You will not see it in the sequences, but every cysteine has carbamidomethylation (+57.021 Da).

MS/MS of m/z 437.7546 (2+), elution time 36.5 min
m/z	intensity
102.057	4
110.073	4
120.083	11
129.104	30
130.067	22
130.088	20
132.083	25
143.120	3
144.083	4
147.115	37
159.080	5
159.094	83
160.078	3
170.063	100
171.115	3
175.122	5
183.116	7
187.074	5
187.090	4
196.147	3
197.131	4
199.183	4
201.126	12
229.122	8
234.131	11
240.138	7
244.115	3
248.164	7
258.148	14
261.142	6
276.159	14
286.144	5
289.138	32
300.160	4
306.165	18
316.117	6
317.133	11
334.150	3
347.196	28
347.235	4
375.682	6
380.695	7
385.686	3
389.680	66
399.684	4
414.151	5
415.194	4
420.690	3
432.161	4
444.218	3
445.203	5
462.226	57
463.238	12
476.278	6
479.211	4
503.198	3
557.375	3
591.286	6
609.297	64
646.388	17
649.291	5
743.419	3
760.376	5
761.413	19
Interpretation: LDGIEVTK 0.90; else IDGIEVTK 0.10
PTMs: none
Formula: C38H67N9O14
Calculated mass: 873.4807 Da
Precursor mass error: +15.9 ppm
Explained intensity: 21%
Bond coverage: 7 of 7
Neutral mass: 873.495 Da
Fragment ions for the first candidate: 147.115 [y1]; 129.104 [y1-H2O]; 130.088 [y1-NH3]; 761.413 [y7]; 646.388 [y6]; 258.148 [a3]; 201.126 [a2]; 229.122 [b2]; 248.164 [y2]; 476.278 [y4]; 286.144 [b3]; 102.057 [Imm-E]; 347.235 [y3]

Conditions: Sample conditions: material: bacterial cells; medium: meat simulation medium; time: exponential growth phase. Protease used: trypsin. Mass spectrometer: Q Exactive HF-X. Fragmentation method: HCD.